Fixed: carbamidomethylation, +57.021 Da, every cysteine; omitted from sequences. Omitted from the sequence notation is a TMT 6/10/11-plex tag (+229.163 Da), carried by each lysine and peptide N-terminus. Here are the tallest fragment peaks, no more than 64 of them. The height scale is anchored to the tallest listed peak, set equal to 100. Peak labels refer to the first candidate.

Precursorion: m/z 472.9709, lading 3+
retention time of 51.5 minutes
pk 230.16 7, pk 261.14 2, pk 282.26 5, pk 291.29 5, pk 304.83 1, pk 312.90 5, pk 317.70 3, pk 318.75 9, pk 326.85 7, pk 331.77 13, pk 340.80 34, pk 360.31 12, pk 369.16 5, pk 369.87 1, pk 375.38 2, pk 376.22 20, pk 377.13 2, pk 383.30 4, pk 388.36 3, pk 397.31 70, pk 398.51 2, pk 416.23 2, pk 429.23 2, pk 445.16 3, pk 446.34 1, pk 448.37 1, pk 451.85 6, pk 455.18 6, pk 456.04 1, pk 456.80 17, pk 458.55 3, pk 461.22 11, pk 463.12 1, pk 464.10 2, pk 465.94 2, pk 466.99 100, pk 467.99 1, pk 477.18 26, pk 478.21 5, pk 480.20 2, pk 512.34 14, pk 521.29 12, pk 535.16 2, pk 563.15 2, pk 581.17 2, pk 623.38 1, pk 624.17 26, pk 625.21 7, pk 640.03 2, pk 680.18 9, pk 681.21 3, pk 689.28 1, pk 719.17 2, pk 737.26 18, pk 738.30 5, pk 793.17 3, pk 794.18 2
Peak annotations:
y1 376.22
y2 477.18
y3 624.17
y4 737.26
y4 2+ 369.16
b3 581.17
b4 680.18
b4 2+ 340.80
b5 2+ 397.31
b7 2+ 521.29
b4-H2O 2+ 331.77
b7-H2O 2+ 512.34
precursor-H2O 3+ 466.99
y1 iso1 377.13
y2 iso1 478.21
y3 iso1 625.21
b4 iso1 681.21
y4 iso1 738.30
Putative peptide: LHTVLFTK, 0.99
PTMs: only the fixed ones; Theoretical neutral mass: 1415.8906 Da; Precursor error: +0.2 ppm; Cleavages seen: 5 of 7; Protein: Phosphatidylinositol 3,4,5-trisphosphate-dependent Rac exchanger 1 protein (Prex1, Q69ZK0); Taxon: Mus musculus; Measured neutral mass: 1415.891 Da; Residues whose order the peaks leave open: L1-T3

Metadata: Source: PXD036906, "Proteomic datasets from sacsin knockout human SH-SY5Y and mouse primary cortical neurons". This sample is of Mus musculus origin. Digested with trypsin. Peptides were fragmented with CID. Low-resolution MS/MS; allow 0.5 m/z on fragment masses.